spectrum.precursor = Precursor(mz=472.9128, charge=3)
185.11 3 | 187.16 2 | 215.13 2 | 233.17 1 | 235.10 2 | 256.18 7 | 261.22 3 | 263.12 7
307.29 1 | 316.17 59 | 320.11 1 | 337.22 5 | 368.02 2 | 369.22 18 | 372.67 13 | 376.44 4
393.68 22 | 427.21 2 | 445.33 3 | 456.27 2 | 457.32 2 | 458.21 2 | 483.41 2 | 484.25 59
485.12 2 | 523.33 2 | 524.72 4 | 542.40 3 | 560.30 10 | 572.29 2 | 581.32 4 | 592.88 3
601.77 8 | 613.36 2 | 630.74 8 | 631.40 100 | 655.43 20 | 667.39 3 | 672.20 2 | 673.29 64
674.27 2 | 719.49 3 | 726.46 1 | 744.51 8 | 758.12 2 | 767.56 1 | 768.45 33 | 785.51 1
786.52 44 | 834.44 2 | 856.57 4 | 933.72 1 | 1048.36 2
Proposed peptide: TIDDDLLFDIAR(+10.01)
Conf.: very strong, 99%
Modifications: a heavy SILAC label on R12; Monoisotopic mass: 1415.7172 Da; Precursor mass error: -0.4 ppm; Species: Staphylococcus aureus; Residues whose order the peaks leave open: T1-I2, A11-R12
What each peak is: b2+ (215.13) | y2+ (256.18) | y5++ (316.17) | b6++ (337.22) | y3+ (369.22) | y6++ (372.67) | b7++ (393.68) | b4+ (445.33) | y4+ (484.25) | y4+ isotope (485.12) | b9++ (524.72) | b5-H2O+ (542.40) | b5+ (560.30) | b10-H2O++ (572.29) | b10++ (581.32) | y10-H2O++ (592.88) | y10++ (601.77) | y5-H2O+ (613.36) | y5+ (631.40) | b6-H2O+ (655.43) | b6+ (673.29) | b6+ isotope (674.27) | y6+ (744.51) | b7-H2O+ (768.45) | b7+ (786.52)

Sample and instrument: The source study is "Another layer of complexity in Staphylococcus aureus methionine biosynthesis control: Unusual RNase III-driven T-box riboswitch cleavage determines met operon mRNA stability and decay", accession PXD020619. This sample is of Staphylococcus aureus subsp. aureus str. Newman origin. Conditions of this sample: strain: Newman; material: cells; medium: chemically defined medium without methionine; treatment: methionine addition after methionine deprivation; dose: 10 mM methionine. Digestion was done with trypsin. Fragments were measured at unit resolution, so match them within 0.5 m/z.